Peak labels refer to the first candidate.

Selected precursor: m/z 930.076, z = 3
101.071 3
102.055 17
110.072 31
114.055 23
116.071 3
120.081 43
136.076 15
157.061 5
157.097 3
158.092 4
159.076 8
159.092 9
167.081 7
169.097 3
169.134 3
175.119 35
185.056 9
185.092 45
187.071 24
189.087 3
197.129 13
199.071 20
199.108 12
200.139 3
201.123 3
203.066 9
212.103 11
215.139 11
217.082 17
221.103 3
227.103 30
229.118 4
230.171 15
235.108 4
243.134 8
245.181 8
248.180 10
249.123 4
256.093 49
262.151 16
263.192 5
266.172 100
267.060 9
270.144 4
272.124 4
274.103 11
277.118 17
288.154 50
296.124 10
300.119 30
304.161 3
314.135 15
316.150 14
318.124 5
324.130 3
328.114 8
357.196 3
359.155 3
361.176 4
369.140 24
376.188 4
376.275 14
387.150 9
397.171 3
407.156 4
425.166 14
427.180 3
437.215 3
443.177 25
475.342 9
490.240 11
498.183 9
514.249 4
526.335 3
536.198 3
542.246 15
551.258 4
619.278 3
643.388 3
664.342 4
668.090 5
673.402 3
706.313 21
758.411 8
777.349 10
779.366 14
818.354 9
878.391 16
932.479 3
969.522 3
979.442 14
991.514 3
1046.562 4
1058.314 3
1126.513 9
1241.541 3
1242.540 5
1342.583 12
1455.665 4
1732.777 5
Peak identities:
  175.119 y1 +R
  304.161 y2 +E
  490.240 y3 +W
  619.278 y4 +E
  706.313 y5 +S
  777.349 y6 +A
  878.391 y7 +T
  979.442 y8 +T
  1126.513 y9 +F
  1241.541 y10 +D
  1342.583 y11 +T
  1455.665 y12 +I
  114.055 b1 +[Acetyl]-A
  185.092 b2 +A
  300.119 b3 +D
  387.150 b4 +S
  158.092 y1-NH3
  167.081 b2-H2O
  369.140 b4-H2O
  498.183 b5-H2O
  157.097 a2
  272.124 a3
  359.155 a4
  256.093 internal-ADS-H2O
  274.103 internal-ADS
  296.124 internal-SEP-H2O
  314.135 internal-SEP
  316.150 internal-SEV
  376.188 internal-EVF
  443.177 internal-SEPE
  542.246 internal-PESEV
  102.055 imm E
  120.081 imm F
  159.092 imm W
  1242.540 y10 iso1
Potential peptides: {"[Acetyl]-AADSEPESEVFEITDFTTASEWER": "99%"}
Calculated mass: 2787.2035 Da; Share of listed intensity explained: 45%; Backbone bonds with an ion: 16 of 23; Precursor neutral mass: 2787.206 Da; Order not fixed by the main ion series: E5-E12

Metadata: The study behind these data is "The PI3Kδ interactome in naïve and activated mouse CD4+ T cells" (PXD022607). organism=Mus musculus. Streptavidin pull-down of p110δ-AviTag or control from lysates; in-gel trypsin digestion; TMT10plex labelling; high-pH reversed-phase fractionation; nLC-MS/MS on Q Exactive Plus with HCD. Recorded for this sample: material: CD4+ T cell blasts; extract: streptavidin affinity purification; mixed: p110δ-AviTag vs control pull-down, unstimulated vs TCR-stimulated. The enzyme used for digestion was trypsin. Run on Q Exactive Plus, fragmented with HCD.